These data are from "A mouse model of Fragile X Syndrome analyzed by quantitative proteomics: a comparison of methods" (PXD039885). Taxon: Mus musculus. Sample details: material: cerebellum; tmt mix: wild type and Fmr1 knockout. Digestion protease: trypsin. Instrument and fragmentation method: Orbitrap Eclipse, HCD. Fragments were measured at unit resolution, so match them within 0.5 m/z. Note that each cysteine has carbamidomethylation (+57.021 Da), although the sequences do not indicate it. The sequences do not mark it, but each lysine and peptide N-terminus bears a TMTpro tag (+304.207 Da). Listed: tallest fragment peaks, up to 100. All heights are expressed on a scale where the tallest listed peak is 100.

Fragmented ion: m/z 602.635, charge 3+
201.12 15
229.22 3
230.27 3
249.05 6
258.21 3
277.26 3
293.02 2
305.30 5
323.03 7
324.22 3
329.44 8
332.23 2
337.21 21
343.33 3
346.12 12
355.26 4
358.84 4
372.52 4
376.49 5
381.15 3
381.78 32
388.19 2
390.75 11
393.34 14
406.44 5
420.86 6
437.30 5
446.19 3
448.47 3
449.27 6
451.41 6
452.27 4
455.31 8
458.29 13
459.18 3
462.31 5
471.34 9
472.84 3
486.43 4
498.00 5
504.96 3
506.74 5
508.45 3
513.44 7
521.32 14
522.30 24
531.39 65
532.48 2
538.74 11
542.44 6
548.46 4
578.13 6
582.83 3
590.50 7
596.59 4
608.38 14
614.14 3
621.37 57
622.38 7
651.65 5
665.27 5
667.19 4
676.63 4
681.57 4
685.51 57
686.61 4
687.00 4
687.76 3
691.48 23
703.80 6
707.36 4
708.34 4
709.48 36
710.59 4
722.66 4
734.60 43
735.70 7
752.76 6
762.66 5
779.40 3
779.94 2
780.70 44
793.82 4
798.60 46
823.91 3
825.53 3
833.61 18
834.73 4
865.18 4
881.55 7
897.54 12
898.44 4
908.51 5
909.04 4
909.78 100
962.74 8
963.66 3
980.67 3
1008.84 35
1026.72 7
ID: TDSTAEVIYEAM(ox)R [confident]
Modifications: oxidation on M12
Intensity explained: 44%
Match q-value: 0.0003
Residues whose order the peaks leave open: A11-R13
Fragment matches:
393.34	y3+
522.30	y4+
685.51	y5+
798.60	y6+
897.54	y7+
1026.72	y8+
406.44	b1+
521.32	b2+
608.38	b3+
709.48	b4+
780.70	b5+
909.78	b6+
455.31	b6++
1008.84	b7+
691.48	b4-H2O+
390.75	y6-H2O++ or b5++
686.61	y5+ 13C
710.59	b4+ 13C
898.44	y7+ 13C